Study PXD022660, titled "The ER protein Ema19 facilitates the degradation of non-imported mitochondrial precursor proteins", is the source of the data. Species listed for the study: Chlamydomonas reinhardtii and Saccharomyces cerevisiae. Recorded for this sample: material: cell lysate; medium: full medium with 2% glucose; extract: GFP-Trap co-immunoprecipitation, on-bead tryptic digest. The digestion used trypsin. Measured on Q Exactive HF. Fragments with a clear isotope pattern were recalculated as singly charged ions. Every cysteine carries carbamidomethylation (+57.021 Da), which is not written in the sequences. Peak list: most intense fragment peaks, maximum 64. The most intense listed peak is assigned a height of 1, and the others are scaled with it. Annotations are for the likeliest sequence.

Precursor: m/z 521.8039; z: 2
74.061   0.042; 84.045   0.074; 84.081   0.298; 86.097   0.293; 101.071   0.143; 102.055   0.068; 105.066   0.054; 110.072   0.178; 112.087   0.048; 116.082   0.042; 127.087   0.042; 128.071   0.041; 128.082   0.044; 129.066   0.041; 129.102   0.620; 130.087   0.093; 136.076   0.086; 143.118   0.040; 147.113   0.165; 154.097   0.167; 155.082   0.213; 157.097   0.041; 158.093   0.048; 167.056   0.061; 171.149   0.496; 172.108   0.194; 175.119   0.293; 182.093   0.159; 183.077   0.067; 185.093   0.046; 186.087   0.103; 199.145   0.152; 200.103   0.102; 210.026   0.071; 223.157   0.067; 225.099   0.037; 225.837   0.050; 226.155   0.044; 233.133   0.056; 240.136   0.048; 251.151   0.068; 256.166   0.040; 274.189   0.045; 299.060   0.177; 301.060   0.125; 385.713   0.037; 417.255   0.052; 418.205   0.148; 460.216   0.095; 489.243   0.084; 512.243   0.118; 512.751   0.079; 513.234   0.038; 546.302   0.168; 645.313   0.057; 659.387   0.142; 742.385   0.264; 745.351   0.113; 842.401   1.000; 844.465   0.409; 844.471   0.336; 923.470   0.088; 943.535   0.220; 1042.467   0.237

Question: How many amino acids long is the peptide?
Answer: The peptide has 9 residues.

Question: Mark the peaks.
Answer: 175.119 y1, 418.205 y3, 546.302 y4, 659.387 y5, 844.465 y7, 943.535 y8, 199.145 b2, 256.166 b3, 158.093 y1-NH3, 385.713 y6-NH3++, 171.149 a2, 84.045 imm(E-H2O), 84.081 imm(K-NH3), 86.097 imm(L/I), 101.071 imm(Q), 102.055 imm(E), 112.087 imm(R-NH3)

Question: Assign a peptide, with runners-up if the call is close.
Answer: VVGQIKNER
Assignment confidence: very high, 99%
Next best: none

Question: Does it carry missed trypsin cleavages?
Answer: Missed sites: 1, after K6.

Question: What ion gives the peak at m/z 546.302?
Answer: m/z 546.302, ion y4, the last 4 residues (KNER), charge 1+.